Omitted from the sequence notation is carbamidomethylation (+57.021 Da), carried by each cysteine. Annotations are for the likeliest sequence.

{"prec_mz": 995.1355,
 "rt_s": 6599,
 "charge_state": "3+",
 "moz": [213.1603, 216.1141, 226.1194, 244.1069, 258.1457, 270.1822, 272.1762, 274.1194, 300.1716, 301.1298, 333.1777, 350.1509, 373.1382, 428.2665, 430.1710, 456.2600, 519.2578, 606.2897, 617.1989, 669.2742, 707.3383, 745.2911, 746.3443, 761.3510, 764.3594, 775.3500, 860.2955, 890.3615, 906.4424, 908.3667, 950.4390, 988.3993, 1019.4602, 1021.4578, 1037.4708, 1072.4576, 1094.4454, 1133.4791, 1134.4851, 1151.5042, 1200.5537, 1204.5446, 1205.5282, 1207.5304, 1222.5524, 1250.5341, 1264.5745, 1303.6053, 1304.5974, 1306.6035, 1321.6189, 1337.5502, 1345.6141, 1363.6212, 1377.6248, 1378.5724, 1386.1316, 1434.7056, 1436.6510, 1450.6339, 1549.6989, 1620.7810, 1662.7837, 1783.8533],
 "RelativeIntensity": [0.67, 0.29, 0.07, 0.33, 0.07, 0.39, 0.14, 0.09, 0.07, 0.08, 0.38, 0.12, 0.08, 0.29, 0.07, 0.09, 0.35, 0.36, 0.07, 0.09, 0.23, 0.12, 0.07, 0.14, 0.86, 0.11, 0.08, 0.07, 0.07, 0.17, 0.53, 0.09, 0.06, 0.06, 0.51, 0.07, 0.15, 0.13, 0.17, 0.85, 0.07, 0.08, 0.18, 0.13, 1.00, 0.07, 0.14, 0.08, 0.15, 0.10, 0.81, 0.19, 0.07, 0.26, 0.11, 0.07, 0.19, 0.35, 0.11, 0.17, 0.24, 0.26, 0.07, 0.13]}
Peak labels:
  1222.5524 y11
  764.3594 y7
  1151.5042 y10
  1321.6189 y12
  213.1603 b2
  950.4390 y8
  1037.4708 y9
  270.1822 b3
  333.1777 y3
  606.2897 y5
  519.2578 y4
  1434.7056 y13
  244.1069 int. GW
  216.1141 int. GW-CO
  428.2665 a4
  1363.6212 b12
  1620.7810 y14
  1549.6989 b13
  707.3383 y6
  1386.1316 y24 2+
  1205.5282 y11-NH3
  1134.4851 y10-NH3
  1304.5974 y12-NH3
  1264.5745 y22 2+
  272.1762 int. WI-CO
  1783.8533 y15
  350.1509 int. YW
  775.3500 b13 2+
  1377.6248 y24-NH3 2+
  456.2600 b4
  274.1194 int. SW
  301.1298 int. GWG
  1303.6053 y12-H2O
  1204.5446 y11-H2O
  373.1382 int. GEDA
  1072.4576 b10
  1345.6141 b12-H2O
  746.3443 y7-H2O
  1662.7837 b14
  430.1710 int. GWGE
  1200.5537 b11
  300.1716 int. WI
  258.1457 y2-H2O
  1019.4602 y9-H2O
Sequence: IVGWGEDAEDKYWIVANSWGTSWGEK
Estimated confidence: almost certain
Lower-ranked matches: n/a
PTMs: none; Monoisotopic mass: 2982.3824 Da; Precursor mass error: +0.7 ppm; Matched intensity: 84%; Backbone bonds with an ion: 17 of 25; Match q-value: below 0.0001; Neutral mass: 2982.385 Da

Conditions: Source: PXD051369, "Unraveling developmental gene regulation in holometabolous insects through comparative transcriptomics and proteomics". The biological source of the sample is Bombyx mori. The sample: material: whole animal; time: pupa, day 3 post-pupation; stage: pupa. Proteins were proteolysed with trypsin. Spectra were acquired by HCD fragmentation; the instrument was Orbitrap Exploris 480.